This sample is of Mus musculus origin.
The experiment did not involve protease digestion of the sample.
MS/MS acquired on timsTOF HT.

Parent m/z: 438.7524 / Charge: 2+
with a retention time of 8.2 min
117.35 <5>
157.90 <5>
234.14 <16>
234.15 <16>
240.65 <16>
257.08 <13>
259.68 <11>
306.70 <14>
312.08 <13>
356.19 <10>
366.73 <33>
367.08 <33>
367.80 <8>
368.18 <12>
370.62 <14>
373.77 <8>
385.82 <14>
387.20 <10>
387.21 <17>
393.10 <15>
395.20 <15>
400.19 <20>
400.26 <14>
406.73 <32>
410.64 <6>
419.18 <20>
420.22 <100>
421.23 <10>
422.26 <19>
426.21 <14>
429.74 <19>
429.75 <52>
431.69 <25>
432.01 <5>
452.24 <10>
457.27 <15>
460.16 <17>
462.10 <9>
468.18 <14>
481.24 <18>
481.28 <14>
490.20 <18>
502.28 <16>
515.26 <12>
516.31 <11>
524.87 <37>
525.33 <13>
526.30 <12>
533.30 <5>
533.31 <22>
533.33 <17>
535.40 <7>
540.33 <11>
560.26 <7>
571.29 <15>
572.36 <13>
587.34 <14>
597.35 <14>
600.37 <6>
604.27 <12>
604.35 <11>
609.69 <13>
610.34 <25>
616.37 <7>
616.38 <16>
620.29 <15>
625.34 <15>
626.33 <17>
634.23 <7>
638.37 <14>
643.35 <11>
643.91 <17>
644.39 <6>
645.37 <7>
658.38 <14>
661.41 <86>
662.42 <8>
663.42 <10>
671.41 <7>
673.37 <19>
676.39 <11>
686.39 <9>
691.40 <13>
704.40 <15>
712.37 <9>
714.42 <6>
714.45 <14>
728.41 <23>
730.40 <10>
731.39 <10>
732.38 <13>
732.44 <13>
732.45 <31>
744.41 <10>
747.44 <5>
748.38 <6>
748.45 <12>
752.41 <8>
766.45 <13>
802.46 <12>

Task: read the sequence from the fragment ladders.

In neutral form, the 2+ precursor at m/z 438.7524 has a mass of 875.490 Da.

Series: y; read from: C-terminus; start: water plus a proton (19.018):
y2 234.14: +215.12 = a gap that could be K + S
y3 420.22: +186.08 = W
y4 533.31: +113.09 = L/I
y5 661.41: +128.10 = K
y6 732.44: +71.03 = A
Mass difference, last y ion to MH+: 144.06 = a gap that could be G + S

The b series is read from the N-terminus and starts from a proton (1.007):
b? 457.27: +456.26 = unidentified residues
b? 643.35: +186.08 = W
b? 730.40: +87.05 = S
Taking water and the last b ion from MH+ leaves 128.09 = K

From these steps alone: (144.06 Da)AKLWSK. Leu and Ile weigh the same, so both are written L.

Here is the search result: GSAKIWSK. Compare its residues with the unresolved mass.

GS accounts for the 144.06 gap (calc. 144.053).
Its calculated mass is 875.487 Da, and the precursor gives 875.490.

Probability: 0.99
Fragment ions:
  234.14 y2
  366.73 y6²⁺
  387.20 int IWS
  420.22 y3
  429.75 prec-H2O²⁺
  457.27 b5
  533.31 y4
  625.34 b6-H2O
  626.33 b6-NH3
  643.35 b6
  661.41 y5
  712.37 b7-H2O
  714.42 y6-H2O
  730.40 b7
  732.44 y6
  802.46 y7-NH3